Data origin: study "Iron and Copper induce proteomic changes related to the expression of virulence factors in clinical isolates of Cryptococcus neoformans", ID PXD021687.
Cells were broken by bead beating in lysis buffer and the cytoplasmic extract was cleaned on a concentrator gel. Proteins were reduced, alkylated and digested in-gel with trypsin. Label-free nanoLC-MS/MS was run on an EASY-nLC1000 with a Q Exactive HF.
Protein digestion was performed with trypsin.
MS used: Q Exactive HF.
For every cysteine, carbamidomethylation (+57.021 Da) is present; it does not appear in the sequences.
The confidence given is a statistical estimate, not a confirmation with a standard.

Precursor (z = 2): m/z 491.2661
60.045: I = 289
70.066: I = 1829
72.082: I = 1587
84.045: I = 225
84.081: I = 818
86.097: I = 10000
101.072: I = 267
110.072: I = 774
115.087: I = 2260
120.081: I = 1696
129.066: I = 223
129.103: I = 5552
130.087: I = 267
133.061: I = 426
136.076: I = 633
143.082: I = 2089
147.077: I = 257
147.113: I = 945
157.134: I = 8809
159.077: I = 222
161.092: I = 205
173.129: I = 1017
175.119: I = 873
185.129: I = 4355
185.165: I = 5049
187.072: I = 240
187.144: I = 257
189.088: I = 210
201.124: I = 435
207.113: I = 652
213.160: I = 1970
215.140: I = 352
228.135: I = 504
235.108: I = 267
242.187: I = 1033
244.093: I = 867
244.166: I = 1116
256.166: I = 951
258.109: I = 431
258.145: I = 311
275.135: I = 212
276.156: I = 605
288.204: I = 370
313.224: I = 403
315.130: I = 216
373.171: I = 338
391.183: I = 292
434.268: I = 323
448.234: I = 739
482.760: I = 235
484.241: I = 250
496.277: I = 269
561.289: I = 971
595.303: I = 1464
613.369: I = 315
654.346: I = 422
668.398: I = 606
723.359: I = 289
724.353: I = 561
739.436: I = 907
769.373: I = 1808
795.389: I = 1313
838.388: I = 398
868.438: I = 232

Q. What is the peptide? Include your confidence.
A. IVDGLSSYK, 99%

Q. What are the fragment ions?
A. 60.045: imm. S, 72.082: imm. V, 84.081: imm. K-NH3, 86.097: imm. L/I, 129.103: y1-H2O, 130.087: y1-NH3, 136.076: imm. Y, 147.113: y1, 185.165: a2, 213.160: b2, 258.145: GLS internal, 373.171: DGLS internal, 484.241: y4, 654.346: y6, 769.373: y7, 868.438: y8

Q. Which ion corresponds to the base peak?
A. That peak, m/z 86.097, is imm. L/I: the immonium ion of leucine or isoleucine.

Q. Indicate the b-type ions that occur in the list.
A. b2.

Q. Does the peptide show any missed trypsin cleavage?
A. No site was missed.

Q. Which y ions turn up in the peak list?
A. y1, y4, y6, y7 and y8.